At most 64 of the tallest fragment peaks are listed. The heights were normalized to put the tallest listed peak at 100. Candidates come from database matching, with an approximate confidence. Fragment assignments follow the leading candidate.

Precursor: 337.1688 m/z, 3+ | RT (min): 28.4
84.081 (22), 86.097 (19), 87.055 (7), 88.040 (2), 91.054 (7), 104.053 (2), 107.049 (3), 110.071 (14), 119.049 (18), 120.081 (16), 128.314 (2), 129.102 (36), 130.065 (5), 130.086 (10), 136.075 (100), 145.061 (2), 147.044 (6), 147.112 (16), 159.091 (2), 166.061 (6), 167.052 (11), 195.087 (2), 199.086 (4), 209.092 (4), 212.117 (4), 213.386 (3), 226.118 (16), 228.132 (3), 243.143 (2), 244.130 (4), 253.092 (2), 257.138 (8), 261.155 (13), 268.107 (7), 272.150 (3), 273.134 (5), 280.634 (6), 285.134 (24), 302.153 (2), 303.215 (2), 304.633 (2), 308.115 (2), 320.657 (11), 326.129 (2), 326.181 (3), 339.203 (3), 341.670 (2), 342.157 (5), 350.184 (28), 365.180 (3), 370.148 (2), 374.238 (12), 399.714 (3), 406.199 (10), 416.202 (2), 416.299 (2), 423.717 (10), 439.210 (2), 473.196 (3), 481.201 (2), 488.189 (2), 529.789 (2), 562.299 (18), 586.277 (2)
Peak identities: 136.08 is Y immonium, 129.10 is y1-H2O, 350.18 is y6(2+), 285.13 is int FH, 84.08 is K-NH3 immonium, 86.10 is L/I immonium, 562.30 is y5, 120.08 is F immonium, 147.11 is y1, 110.07 is H immonium, 261.16 is y2, 374.24 is y3, 423.72 is y7(2+), 130.09 is y1-NH3, 257.14 is int FH-CO, 87.06 is N immonium, 342.16 is int FHG, 244.13 is y2-NH3, 473.20 is int FHGM, 228.13 is int LN, 104.05 is M immonium, 439.21 is int HGML, 341.67 is y6-NH3(2+), 326.13 is int HGM, 195.09 is int HG, 302.15 is int GML, 243.14 is y2-H2O
Possible peptides:
1. YFHGMLNK [0.99]
Modified residues: none; Mass error: -0.5 ppm; Matched intensity: 70%; From protein: Glutamate-1-semialdehyde 2,1-aminomutase (hemL, A0ABY0TZA6); Position in protein: 384-391

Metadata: The sample comes from Maribacter sp. MAR_2009_72. The sample: strain: MAR_2009_72 (DSM 29384); material: cells; medium: HaHa_100V with 0.3 g/L casamino acids; treatment: galactose; dose: 2 g/L; time: harvest at OD600 0.25. Protease for the digest: trypsin. Acquired on Q Exactive HF with HCD.